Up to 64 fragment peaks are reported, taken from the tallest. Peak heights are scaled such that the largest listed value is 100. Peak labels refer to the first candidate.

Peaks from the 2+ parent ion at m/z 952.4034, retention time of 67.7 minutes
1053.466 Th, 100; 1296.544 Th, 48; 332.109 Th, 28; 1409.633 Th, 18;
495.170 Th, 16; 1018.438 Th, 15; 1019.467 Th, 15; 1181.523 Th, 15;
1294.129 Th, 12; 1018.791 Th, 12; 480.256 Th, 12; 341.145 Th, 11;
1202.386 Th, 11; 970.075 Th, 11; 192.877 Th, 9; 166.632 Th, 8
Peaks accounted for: 1053.466 (y8) | 1181.523 (y9 +Q) | 1296.544 (y10 +D) | 1409.633 (y11 +L) | 332.109 (b3 +TDD) | 495.170 (b4 +Y) | 341.145 (int(DQP))
Assignment: TDDYLDQPC(cm)YETINR
Chance of being right: 0.90
Mods: carboxymethylation on C9 | Molecular formula: C80H118N20O32S | Precursor mass error: -1.0 ppm | Share of listed intensity explained: 69% | Bond coverage: 5 of 14 | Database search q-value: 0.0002 | Taxon: Homo sapiens

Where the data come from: The sample under study is from Homo sapiens. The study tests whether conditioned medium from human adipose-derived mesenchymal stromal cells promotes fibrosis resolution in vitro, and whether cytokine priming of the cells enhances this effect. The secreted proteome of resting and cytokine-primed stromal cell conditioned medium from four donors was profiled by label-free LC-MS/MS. Digestion protease: trypsin. Instrument = Orbitrap Fusion.